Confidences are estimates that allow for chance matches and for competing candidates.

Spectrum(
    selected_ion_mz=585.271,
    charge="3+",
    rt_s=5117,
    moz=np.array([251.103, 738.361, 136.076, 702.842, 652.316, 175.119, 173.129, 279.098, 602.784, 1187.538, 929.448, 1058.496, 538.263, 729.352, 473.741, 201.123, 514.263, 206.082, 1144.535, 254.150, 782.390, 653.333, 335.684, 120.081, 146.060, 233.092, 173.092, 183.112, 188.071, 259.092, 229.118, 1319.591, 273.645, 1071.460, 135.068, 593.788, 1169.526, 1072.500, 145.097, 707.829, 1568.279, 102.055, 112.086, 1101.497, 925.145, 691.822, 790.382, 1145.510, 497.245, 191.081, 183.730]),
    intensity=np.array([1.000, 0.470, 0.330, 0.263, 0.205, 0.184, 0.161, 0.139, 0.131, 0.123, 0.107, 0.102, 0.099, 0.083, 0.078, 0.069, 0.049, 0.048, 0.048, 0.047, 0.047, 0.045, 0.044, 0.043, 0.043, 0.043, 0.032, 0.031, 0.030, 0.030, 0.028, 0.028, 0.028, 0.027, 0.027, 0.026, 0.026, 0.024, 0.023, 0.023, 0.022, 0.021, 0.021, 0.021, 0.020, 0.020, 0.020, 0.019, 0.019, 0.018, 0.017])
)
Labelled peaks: y1 +R (175.119), y4 +D[Dehydrated]LE (514.263), y5(2+) +R (335.684), y7(2+) +FE (473.741), y8(2+) +E (538.263), y9(2+) +E (602.784), y10(2+) +V (652.316), y11(2+) +T (702.842), y12(2+) +A (738.361), b2 +DY (279.098), y5-NH3 (653.333), y7-NH3 (929.448), y8-NH3 (1058.496), y9-NH3 (1187.538), y12-H2O(2+) (729.352), a2 (251.103), internal AT-CO (145.097), internal AT (173.092), internal TV-CO (173.129), internal TV-H2O (183.112), internal TV (201.123), internal VE (229.118), internal EE (259.092), imm. E (102.055), imm. R-NH3 (112.086), imm. F (120.081), imm. Y (136.076)
Proposed sequence: DYATVEEFERD[Dehydrated]LER
Estimated confidence: 65%
Next best: DYATVEEFERDLE[Dehydrated]R [25%]

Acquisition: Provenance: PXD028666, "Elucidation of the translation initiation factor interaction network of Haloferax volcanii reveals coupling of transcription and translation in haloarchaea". In terms of species, the sample is from Haloferax volcanii. The sample: material: cytoplasmic extract, nickel affinity eluate; extract: His6-tag co-affinity isolation, tryptic digest. Digested with trypsin. Note that the data were acquired on LTQ Orbitrap Velos with HCD fragmentation.